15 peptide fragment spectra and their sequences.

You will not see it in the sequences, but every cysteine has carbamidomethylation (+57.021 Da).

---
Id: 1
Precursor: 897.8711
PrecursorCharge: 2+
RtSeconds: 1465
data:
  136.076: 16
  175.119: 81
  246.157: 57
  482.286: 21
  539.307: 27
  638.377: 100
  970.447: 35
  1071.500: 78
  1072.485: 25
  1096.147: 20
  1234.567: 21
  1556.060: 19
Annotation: 175.119 is y1 +R; 246.157 is y2 +A; 482.286 is y4 +HV; 539.307 is y5 +G; 638.377 is y6 +V; 970.447 is y9 +CGD; 1071.500 is y10 +T; 1234.567 is y11 +Y; 136.076 is immonium Y
Best hit: GGNDGCYTCGDVGHVAR (prob. 0.99)
PTMs: only the fixed ones; Monoisotopic mass: 1793.7210 Da; Source protein: Cold shock protein 1 (CSP1, O65639); Organism: Arabidopsis thaliana; Order not fixed by the main ion series: G1-C6, C9-D11, H14-V15

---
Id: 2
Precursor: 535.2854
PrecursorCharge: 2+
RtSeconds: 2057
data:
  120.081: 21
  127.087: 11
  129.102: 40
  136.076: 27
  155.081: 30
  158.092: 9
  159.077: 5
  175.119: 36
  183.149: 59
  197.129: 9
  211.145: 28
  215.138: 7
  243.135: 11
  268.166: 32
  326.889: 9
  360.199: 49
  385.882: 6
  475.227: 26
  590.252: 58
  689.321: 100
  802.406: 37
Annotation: 175.119 is y1 +R; 360.199 is y3 +QG; 475.227 is y4 +D; 590.252 is y5 +D; 689.321 is y6 +V; 802.406 is y7 +L; 268.166 is b3 +LGP; 158.092 is y1-NH3; 127.087 is int(GP-CO); 155.081 is int(GP); 183.149 is int(PL-CO); 211.145 is int(PL)
Best hit: LGPLVDDQGR (prob. 0.99)
PTMs: none; Monoisotopic mass: 1068.5564 Da; Order not fixed by the main ion series: L1-P3, Q8-G9

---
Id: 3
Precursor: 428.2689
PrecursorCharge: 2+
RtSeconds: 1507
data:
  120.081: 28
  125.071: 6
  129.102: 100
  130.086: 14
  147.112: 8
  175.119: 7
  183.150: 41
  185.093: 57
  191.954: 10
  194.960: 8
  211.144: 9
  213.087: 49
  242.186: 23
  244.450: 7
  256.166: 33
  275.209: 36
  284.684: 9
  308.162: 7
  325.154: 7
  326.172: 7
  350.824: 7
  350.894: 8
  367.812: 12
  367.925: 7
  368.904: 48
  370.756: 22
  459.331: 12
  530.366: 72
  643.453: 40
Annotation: 147.112 is y1 +K; 275.209 is y2 +K; 459.331 is y4 +AL; 530.366 is y5 +A; 643.453 is y6 +I; 370.756 is y7^2 +P; 213.087 is b2 +DP; 326.172 is b3 +I; 129.102 is y1-H2O; 130.086 is y1-NH3; 308.162 is b3-H2O; 185.093 is a2; 183.150 is int(PI-CO); 211.144 is int(PI); 242.186 is int(LK); 256.166 is int(IAA)
Best hit: DPIAALKK (prob. 0.99)
PTMs: none; Monoisotopic mass: 854.5226 Da; Order not fixed by the main ion series: A5-L6

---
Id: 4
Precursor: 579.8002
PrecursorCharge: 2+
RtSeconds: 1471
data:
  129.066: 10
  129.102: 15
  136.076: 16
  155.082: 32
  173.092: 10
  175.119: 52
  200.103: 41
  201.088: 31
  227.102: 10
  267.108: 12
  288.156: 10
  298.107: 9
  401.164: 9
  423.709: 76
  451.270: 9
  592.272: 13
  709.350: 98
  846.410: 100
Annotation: 175.119 is y1 +R; 451.270 is y3 +IY; 709.350 is y5 +EE; 846.410 is y6 +H; 423.709 is y6^2; 129.066 is b2 +AG; 200.103 is b3 +A; 267.108 is int(HE); 136.076 is immonium Y
Best hit: AGAIHEEIYR (prob. 0.99)
PTMs: none; Monoisotopic mass: 1157.5829 Da; Order not fixed by the main ion series: A1-G2, I8-Y9

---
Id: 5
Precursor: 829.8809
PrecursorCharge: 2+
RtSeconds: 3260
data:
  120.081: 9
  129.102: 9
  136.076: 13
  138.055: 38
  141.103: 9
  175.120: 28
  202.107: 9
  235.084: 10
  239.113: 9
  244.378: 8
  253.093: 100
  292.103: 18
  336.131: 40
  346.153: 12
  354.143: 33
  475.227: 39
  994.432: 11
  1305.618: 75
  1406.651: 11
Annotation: 175.120 is y1 +R; 475.227 is y4 +NGE; 994.432 is y8; 1305.618 is y11 +PTL; 1406.651 is y12 +T; 253.093 is b2 +DH; 354.143 is b3 +T; 235.084 is b2-H2O; 336.131 is b3-H2O; 239.113 is int(HT); 120.081 is immonium F
Best hit: DHTPTLWFADNGER (prob. 0.90)
PTMs: none; Monoisotopic mass: 1657.7485 Da; Order not fixed by the main ion series: D1-H2, P4-L6, W7-D10, N11-E13

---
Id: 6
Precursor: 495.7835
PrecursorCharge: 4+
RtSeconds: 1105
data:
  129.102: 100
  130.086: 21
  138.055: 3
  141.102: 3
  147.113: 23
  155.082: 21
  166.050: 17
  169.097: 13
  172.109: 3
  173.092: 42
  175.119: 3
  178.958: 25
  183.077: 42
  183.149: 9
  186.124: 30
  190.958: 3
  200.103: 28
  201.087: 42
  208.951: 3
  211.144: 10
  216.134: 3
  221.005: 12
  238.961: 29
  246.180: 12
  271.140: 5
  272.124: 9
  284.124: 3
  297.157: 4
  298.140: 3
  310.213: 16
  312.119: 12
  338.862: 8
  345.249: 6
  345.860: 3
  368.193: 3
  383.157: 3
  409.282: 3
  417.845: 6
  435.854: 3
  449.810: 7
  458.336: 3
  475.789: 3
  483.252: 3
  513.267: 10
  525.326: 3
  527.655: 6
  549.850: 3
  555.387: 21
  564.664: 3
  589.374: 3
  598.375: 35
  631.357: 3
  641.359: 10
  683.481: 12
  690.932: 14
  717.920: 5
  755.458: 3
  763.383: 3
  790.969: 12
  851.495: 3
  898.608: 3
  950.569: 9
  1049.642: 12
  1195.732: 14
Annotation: 147.113 is y1 +K; 246.180 is y2 +V; 345.249 is y3 +V; 458.336 is y4 +I; 555.387 is y5 +P; 683.481 is y6 +K; 898.608 is y8 +SK; 449.810 is y8^2; 549.850 is y10^2 +AE; 1195.732 is y11 +P; 598.375 is y11^2; 690.932 is y13^2 +GK; 755.458 is y14^2 +E; 790.969 is y15^2 +A; 527.655 is y15^3; 200.103 is b2 +AQ; 271.140 is b3 +A; 129.102 is y1-H2O; 130.086 is y1-NH3; 589.374 is y11-H2O^2; 183.077 is b2-NH3; 383.157 is b4-NH3; 172.109 is a2; 272.124 is int(AEA); 298.140 is int(PAE); 310.213 is int(PIV); 409.282 is int(PIVV); 513.267 is int(PAESK); 641.359 is int(PAESKK)
Best hit: AQAEAEGKPAESKKPIVVK (prob. 0.99)
PTMs: none; Monoisotopic mass: 1979.1051 Da; Order not fixed by the main ion series: A1-Q2, G7-K8, A10-E11, S12-K13

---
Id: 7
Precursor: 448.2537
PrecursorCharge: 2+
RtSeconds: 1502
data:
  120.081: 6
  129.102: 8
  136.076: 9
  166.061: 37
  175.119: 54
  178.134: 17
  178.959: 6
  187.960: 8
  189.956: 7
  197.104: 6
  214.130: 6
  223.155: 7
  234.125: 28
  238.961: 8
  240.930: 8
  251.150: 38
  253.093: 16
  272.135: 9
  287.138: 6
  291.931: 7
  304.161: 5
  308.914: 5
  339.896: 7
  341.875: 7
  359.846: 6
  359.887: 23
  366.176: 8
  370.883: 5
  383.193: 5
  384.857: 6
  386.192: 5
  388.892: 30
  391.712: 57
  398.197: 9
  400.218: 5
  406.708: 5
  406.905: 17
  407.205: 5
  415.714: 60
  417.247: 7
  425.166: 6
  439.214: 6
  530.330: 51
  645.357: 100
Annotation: 175.119 is y1 +R; 304.161 is y2 +E; 417.247 is y3 +I; 530.330 is y4 +L; 645.357 is y5 +D; 391.712 is y6^2 +H; 251.150 is b2 +LH; 366.176 is b3 +D; 287.138 is y2-NH3; 400.218 is y3-NH3; 223.155 is a2; 253.093 is int(HD)
Best hit: LHDLIER (prob. 0.99)
PTMs: none; Monoisotopic mass: 894.4923 Da; Order not fixed by the main ion series: none

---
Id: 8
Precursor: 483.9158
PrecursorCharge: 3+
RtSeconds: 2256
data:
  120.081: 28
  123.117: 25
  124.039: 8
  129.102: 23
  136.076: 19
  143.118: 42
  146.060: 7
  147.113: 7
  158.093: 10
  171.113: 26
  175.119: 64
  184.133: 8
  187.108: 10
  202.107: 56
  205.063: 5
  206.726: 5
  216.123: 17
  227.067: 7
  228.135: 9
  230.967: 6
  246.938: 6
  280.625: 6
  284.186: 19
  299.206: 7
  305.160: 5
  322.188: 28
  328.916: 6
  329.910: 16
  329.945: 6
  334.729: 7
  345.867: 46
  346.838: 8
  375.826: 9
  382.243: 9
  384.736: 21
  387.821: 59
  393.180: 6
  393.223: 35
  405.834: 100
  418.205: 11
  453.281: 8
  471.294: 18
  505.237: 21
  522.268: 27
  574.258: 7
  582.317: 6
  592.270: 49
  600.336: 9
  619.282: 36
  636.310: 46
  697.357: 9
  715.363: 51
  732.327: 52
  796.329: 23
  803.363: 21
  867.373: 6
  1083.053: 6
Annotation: 175.119 is y1 +R; 322.188 is y2 +F; 393.223 is y3 +A; 522.268 is y4 +E; 636.310 is y5 +N; 299.206 is b3 +KGL; 471.294 is b5 +TA; 600.336 is b6 +E; 715.363 is b7 +D; 158.093 is y1-NH3; 305.160 is y2-NH3; 505.237 is y4-NH3; 619.282 is y5-NH3; 382.243 is b4-H2O; 453.281 is b5-H2O; 697.357 is b7-H2O; 120.081 is immonium F
Best hit: KGLTAEDVNEAFR (prob. 0.99)
PTMs: none; Monoisotopic mass: 1448.7260 Da; Order not fixed by the main ion series: K1-L3, T4-A5

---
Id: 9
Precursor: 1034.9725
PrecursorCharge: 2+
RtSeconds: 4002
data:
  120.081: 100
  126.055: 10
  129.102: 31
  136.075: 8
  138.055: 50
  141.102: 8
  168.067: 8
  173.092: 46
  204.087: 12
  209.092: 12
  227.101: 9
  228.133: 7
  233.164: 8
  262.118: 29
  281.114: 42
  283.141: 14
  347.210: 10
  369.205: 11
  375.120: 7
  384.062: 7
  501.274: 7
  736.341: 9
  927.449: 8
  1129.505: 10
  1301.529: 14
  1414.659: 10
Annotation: 281.114 is y2 +FD; 501.274 is b4; 927.449 is b8; 1129.505 is b10 +SD; 1301.529 is b12 +GD; 1414.659 is b13 +L; 736.341 is b14^2 +G; 262.118 is int(GFG); 375.120 is int(SDGD); 120.081 is immonium F
Best hit: KKDEPAEESDGDLGFGLFD (prob. 0.90)
PTMs: none; Monoisotopic mass: 2067.9273 Da; Order not fixed by the main ion series: K1-E4, P5-E8, S9-D10, G11-D12, F15-L17, F18-D19

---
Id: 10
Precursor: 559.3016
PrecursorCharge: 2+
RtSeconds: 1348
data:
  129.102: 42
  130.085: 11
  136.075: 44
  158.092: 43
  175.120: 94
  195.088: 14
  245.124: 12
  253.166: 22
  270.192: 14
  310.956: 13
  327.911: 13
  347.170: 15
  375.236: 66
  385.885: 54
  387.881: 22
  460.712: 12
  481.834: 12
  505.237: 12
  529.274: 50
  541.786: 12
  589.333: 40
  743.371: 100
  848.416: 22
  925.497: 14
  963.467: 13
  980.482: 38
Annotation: 175.120 is y1 +R; 375.236 is y3 +IS; 589.333 is y5 +VD; 848.416 is y8 +GSD; 270.192 is b2 +LR; 529.274 is b5 +GSD; 743.371 is b7 +VD; 158.092 is y1-NH3; 245.124 is y2-NH3; 253.166 is b2-NH3
Best hit: LRGSDVDISR (prob. 0.90)
PTMs: none; Monoisotopic mass: 1116.5887 Da; Order not fixed by the main ion series: L1-R2, G3-D5, V6-D7, I8-S9

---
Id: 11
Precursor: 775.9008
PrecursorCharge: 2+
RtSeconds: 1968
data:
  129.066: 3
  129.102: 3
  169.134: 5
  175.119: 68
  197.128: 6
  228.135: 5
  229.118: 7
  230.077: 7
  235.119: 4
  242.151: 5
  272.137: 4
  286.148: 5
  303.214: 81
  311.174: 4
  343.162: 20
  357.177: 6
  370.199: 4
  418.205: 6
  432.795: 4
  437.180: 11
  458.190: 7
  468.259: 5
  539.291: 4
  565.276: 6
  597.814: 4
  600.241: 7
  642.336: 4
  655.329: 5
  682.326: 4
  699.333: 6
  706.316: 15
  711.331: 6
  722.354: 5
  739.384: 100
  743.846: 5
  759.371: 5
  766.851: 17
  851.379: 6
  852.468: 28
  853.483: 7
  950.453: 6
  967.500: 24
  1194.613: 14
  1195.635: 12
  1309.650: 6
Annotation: 175.119 is y1 +R; 303.214 is y2 +K; 642.336 is y5 +HSD; 739.384 is y6 +P; 852.468 is y7 +I; 967.500 is y8 +D; 1194.613 is y11 +GGL; 597.814 is y11^2; 1309.650 is y12 +D; 655.329 is y12^2; 129.066 is b2 +GA; 242.151 is b3 +L; 357.177 is b4 +D; 699.333 is b8; 722.354 is y6-NH3; 228.135 is int(GGL); 229.118 is int(LD); 230.077 is int(DGG); 235.119 is int(PH); 343.162 is int(LDGG); 437.180 is int(PHSD); 565.276 is int(PHSDK)
Best hit: GALDGGLDIPHSDKR (prob. 0.99)
PTMs: none; Monoisotopic mass: 1549.7849 Da; Order not fixed by the main ion series: G1-A2, G5-L7, H11-D13

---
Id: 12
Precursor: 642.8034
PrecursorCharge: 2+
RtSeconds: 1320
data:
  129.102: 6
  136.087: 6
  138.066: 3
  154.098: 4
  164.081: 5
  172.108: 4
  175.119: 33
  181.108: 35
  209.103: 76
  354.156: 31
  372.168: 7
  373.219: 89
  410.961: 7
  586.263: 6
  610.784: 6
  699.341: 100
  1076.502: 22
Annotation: 175.119 is y1 +R; 373.219 is y3 +PT; 699.341 is y6 +PND; 1076.502 is y9 +YVD; 209.103 is b2 +HA; 372.168 is b3 +Y; 586.263 is b5 +VD; 354.156 is b3-H2O; 181.108 is a2
Best hit: HAYVDPNDPTR (prob. 0.99)
PTMs: none; Monoisotopic mass: 1283.5895 Da; Order not fixed by the main ion series: H1-A2, V4-D5, P6-D8, P9-T10

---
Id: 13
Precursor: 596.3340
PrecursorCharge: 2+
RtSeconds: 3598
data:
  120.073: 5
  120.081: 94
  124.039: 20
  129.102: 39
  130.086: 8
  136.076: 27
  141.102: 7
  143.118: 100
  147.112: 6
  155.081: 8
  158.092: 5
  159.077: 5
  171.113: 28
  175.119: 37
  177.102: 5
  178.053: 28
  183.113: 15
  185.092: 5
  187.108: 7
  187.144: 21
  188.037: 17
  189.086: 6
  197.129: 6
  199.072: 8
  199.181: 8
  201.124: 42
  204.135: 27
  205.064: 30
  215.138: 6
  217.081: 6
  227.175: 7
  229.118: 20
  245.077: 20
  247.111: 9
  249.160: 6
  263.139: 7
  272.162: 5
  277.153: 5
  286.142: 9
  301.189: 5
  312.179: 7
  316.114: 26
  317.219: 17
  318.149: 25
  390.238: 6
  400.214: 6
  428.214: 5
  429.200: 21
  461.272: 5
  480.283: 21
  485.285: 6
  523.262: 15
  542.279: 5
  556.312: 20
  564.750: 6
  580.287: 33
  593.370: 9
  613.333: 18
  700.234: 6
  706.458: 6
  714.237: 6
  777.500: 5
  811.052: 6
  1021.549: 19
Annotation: 147.112 is y1 +K; 204.135 is y2 +G; 317.219 is y3 +L; 480.283 is y4 +Y; 593.370 is y5 +L; 706.458 is y6 +I; 777.500 is y7 +A; 1021.549 is y9 +DE; 171.113 is b2 +AV; 286.142 is b3 +D; 129.102 is y1-H2O; 130.086 is y1-NH3; 187.108 is y2-NH3; 143.118 is a2; 316.114 is int(DEA); 390.238 is int(ILY); 429.200 is int(DEAI); 136.076 is immonium Y
Best hit: AVDEAILYLGK (prob. 0.99)
PTMs: none; Monoisotopic mass: 1190.6547 Da; Order not fixed by the main ion series: A1-V2

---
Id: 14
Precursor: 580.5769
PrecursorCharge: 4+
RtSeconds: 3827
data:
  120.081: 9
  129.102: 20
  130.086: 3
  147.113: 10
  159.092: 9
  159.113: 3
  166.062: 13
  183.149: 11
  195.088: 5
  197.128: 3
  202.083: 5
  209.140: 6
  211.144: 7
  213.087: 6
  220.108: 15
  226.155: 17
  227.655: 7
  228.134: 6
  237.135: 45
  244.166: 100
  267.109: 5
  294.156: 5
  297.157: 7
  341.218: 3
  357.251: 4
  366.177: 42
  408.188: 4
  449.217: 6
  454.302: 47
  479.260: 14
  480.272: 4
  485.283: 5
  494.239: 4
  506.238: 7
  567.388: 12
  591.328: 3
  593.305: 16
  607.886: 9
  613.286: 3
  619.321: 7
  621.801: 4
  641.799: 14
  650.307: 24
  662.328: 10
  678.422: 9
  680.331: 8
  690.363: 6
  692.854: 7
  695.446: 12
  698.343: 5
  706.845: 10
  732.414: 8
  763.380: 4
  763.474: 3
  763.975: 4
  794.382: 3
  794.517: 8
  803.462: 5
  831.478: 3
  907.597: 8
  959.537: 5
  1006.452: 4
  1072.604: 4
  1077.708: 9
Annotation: 147.113 is y1 +K; 244.166 is y2 +P; 357.251 is y3 +L; 454.302 is y4 +P; 227.655 is y4^2; 567.388 is y5 +L; 695.446 is y6 +Q; 794.517 is y7 +V; 907.597 is y8 +L; 1077.708 is y10 +GI; 607.886 is y11^2 +H; 237.135 is b2 +VH; 366.177 is b3 +E; 479.260 is b4 +L; 593.305 is b5 +N; 297.157 is b5^2; 680.331 is b6 +S; 794.382 is b7 +N; 1006.452 is b9 +PD; 621.801 is b11^2 +VH; 650.307 is b12^2 +G; 706.845 is b13^2 +I; 129.102 is y1-H2O; 130.086 is y1-NH3; 226.155 is y2-H2O; 678.422 is y6-NH3; 662.328 is b6-H2O; 613.286 is b11-NH3^2; 641.799 is b12-NH3^2; 698.343 is b13-NH3^2; 209.140 is a2; 183.149 is int(LP-CO); 195.088 is int(HG); 202.083 is int(NS); 211.144 is int(LP); 213.087 is int(PD); 228.134 is int(LN); 267.109 is int(HE); 294.156 is int(VHG); 341.218 is int(LVQ); 449.217 is int(PDVH); 494.239 is int(HELN); 506.238 is int(PDVHG); 619.321 is int(PDVHGI)
Best hit: VHELNSNPDVHGILVQLPLPK (prob. 0.99)
PTMs: none; Monoisotopic mass: 2318.2747 Da; Order not fixed by the main ion series: V1-H2, P8-D9

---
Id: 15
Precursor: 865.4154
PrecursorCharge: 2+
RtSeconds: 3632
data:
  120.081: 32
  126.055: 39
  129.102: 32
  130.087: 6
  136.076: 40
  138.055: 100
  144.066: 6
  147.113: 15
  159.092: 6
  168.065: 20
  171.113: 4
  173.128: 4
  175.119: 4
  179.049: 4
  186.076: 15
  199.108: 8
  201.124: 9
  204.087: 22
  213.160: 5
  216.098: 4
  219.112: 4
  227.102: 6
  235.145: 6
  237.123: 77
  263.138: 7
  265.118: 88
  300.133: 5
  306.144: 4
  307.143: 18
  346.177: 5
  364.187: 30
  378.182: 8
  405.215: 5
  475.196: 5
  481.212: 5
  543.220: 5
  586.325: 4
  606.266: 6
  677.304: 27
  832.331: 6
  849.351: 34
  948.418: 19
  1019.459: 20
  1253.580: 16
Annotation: 147.113 is y1 +K; 307.143 is y2 +C; 378.182 is y3 +A; 606.266 is y5 +NN; 677.304 is y6 +A; 849.351 is y8 +GD; 948.418 is y9 +V; 1019.459 is y10 +A; 265.118 is b2 +TY; 364.187 is b3 +V; 129.102 is y1-H2O; 130.087 is y1-NH3; 475.196 is y4-NH3; 832.331 is y8-NH3; 346.177 is b3-H2O; 237.123 is a2; 171.113 is int(AV); 173.128 is int(LS-CO); 201.124 is int(LS); 213.160 is int(VL); 219.112 is int(FA); 235.145 is int(YV-CO); 263.138 is int(YV); 300.133 is int(ANN); 306.144 is int(SFA); 405.215 is int(SFAV); 120.081 is immonium F; 136.076 is immonium Y
Best hit: TYVLSFAVGDANNACK (prob. 0.99)
PTMs: only the fixed ones; Monoisotopic mass: 1728.8141 Da; Order not fixed by the main ion series: T1-Y2, L4-F6, G9-D10

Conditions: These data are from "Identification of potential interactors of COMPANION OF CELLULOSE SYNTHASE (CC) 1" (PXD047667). organism=Arabidopsis thaliana. Sample conditions: material: seedlings; time: 10 days growth; medium: liquid half-strength Murashige and Skoog with 1% sucrose; extract: microsomal fraction, anti-GFP immunoprecipitation. Digestion enzyme: trypsin. The mass spectrometer used was Q Exactive HF, with HCD as the fragmentation method.